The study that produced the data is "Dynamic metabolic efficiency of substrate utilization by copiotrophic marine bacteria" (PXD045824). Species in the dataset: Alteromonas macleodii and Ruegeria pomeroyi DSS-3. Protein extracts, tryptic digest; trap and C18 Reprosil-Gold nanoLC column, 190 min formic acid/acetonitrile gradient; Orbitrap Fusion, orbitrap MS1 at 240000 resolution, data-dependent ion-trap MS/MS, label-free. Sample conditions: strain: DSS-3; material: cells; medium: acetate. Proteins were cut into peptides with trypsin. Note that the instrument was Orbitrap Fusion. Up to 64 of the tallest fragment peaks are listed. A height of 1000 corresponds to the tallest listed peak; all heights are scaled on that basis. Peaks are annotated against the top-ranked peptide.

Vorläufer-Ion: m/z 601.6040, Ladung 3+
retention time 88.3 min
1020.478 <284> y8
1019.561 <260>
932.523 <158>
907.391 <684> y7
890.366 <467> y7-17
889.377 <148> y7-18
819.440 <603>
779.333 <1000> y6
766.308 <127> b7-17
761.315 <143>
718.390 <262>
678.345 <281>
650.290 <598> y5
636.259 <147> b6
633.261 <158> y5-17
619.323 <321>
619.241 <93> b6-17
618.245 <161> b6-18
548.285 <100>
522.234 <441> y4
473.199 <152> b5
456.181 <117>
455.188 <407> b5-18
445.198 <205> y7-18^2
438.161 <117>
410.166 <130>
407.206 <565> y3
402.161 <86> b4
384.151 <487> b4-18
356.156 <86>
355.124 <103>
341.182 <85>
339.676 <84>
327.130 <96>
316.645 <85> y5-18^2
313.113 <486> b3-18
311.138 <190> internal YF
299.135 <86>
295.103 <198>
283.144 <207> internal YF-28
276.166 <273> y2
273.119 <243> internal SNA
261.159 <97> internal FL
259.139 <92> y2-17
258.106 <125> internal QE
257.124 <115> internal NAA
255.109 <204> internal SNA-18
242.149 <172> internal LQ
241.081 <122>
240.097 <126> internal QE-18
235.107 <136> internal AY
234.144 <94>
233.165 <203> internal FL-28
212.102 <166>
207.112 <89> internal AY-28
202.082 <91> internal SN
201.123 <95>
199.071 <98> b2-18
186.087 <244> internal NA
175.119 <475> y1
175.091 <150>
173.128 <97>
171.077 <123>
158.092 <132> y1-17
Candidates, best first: {"ESNAAYFLQEQDMTR": "confident, 99%"}
Matched intensity: 71% | Bonds covered: 11 of 14 | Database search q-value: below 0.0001 | Source protein: ATP-dependent Clp protease, ATP-binding subunit ClpA (clpA, Q5LNN4) | Position in protein: 119-133 | Precursor neutral mass: 1801.790 Da